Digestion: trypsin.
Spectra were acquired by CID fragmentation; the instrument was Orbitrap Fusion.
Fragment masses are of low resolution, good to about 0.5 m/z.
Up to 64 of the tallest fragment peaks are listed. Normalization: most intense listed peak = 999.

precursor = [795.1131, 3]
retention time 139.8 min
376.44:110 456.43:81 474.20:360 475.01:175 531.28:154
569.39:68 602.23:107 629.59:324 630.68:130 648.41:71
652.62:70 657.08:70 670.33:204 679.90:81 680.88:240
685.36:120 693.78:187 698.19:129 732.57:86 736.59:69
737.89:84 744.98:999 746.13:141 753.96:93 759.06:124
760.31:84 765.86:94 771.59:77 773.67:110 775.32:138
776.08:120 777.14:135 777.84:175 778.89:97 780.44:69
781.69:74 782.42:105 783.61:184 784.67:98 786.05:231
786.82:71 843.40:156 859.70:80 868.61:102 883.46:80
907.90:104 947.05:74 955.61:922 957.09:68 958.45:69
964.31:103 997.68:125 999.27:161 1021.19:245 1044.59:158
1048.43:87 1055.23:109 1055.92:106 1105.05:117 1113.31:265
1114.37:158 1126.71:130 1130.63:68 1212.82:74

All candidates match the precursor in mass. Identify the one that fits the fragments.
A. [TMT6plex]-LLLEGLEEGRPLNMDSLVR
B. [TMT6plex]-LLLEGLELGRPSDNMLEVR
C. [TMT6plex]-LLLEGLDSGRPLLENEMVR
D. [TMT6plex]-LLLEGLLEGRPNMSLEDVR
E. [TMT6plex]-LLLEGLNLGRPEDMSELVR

A; [TMT6plex]-LLLEGLEEGRPLNMDSLVR. b and y ions matched in the spectrum: 21 for A, 13 for B, 13 for C, 11 for D and 11 for E.

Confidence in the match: almost certain
Peak annotations: b2 or y4-18 = 456.43, y4 = 474.20, b3 = 569.39, y11(2+) = 629.59, b10(2+) = 670.33, y15(2+) = 843.40, b6 = 868.61, y16(2+) = 907.90, b15(2+) = 955.61, b7 = 997.68, b16(2+) = 999.27, y18(2+) = 1021.19, y9 = 1044.59, b17(2+) = 1055.92, b18(2+) = 1105.05, b8 = 1126.71